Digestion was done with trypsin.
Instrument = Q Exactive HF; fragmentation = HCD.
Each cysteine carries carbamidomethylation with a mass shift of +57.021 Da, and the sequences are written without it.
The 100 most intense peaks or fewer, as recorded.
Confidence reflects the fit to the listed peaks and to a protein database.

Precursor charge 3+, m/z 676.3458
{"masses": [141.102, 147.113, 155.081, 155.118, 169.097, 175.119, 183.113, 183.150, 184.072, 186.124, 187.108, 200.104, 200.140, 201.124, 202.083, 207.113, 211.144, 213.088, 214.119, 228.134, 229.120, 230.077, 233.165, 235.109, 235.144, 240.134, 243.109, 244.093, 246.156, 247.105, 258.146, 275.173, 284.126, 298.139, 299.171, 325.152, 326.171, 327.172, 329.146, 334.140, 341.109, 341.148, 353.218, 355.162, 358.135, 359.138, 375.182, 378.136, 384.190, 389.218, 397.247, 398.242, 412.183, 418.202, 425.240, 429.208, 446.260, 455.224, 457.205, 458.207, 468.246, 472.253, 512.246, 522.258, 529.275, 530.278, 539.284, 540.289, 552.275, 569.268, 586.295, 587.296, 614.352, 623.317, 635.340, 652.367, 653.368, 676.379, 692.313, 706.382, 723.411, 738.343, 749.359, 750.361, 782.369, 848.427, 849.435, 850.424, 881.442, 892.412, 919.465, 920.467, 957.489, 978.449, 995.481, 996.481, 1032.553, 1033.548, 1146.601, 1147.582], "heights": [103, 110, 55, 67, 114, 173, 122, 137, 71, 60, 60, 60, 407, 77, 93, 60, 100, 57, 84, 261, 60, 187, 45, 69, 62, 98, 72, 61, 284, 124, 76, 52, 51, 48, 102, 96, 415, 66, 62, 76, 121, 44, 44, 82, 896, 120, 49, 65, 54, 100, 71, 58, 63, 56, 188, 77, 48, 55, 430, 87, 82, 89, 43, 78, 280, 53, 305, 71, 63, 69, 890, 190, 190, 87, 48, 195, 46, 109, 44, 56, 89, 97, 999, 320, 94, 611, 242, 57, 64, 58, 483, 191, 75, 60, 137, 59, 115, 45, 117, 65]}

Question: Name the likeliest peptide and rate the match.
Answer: NDQVPLDVNLAVYGGPEAR (0.99)

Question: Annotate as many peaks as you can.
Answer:
- 749.359: y7
- 358.135: b3
- 586.295: y6
- 848.427: y8
- 919.465: y9
- 457.205: b4
- 326.171: internal PLD
- 200.140: internal QV-CO
- 750.361: y7 iso1
- 539.284: internal PLDVN
- 246.156: y2
- 529.275: y5
- 228.134: internal QV
- 849.435: y8 iso1
- 652.367: internal PLDVNL
- 920.467: y9 iso1
- 587.296: y6 iso1
- 425.240: internal VPLD
- 230.077: b2
- 175.119: y1
- 183.150: internal PL-CO
- 995.481: b9
- 341.109: b3-NH3
- 359.138: b3 iso1
- 1146.601: y11
- 1032.553: y10
- 299.171: internal NLA
- 211.144: internal PL
- 782.369: b7
- 202.083: a2
- 472.253: y4
- 458.207: b4 iso1
- 214.119: internal VN
- 355.162: internal GPEA
- 429.208: a4
- 201.124: internal LD-CO
- 540.289: internal PLDVN iso1
- 569.268: y6-NH3
- 327.172: internal PLD iso1
- 881.442: b8
- 329.146: internal DVN
- 244.093: internal DQ
- 229.120: internal LD
- 978.449: b9-NH3
- 186.124: internal VN-CO
- 996.481: b9 iso1
- 398.242: internal VNLA
- 455.224: y4-NH3
- 155.081: internal GP
- 530.278: y5 iso1
- 284.126: internal GPE
- 375.182: y7²⁺
- 298.139: internal PEA
- 653.368: internal PLDVNL iso1
- 1033.548: y10 iso1
- 341.148: internal GGPE
- 512.246: y5-NH3

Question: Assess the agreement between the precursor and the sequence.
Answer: The m/z calculates to 676.3446, so the error is +1.8 ppm.

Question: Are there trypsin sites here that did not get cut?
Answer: No, none.